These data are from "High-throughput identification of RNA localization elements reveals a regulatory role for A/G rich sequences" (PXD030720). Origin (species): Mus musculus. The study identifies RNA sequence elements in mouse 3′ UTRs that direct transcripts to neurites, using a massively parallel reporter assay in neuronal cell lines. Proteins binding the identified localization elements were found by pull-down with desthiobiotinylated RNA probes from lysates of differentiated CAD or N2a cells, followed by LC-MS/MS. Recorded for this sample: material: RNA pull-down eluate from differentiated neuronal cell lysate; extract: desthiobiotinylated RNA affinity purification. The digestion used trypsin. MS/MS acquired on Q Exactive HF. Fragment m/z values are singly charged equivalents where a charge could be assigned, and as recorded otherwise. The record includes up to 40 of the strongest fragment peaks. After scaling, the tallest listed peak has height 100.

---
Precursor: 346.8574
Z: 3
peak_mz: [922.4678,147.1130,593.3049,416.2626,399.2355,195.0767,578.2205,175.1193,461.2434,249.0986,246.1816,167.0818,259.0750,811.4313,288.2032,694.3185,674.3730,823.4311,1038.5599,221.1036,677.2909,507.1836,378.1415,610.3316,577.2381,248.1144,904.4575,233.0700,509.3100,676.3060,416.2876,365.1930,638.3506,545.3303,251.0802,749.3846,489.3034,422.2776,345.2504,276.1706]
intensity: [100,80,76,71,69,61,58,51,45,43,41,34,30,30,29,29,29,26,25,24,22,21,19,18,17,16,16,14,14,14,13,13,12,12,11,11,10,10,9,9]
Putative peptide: VQHEEAVVK (confidence 0.99)
Modified residues: none; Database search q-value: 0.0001; Protein: Structural maintenance of chromosomes protein 4 (Smc4, Q8CG47); Observed mass: 1037.550 Da; Residues the ladder does not order: V1-Q2
What each peak is:
y1 147.1130
y2 246.1816
y3 345.2504
b3 365.1930
y4 416.2876
y8-H2O++ 461.2434
y5 545.3303
y6 674.3730
b6-H2O 676.3060
b6-NH3 677.2909
b6 694.3185
y7 811.4313
y8-NH3 922.4678
parent 1038.5599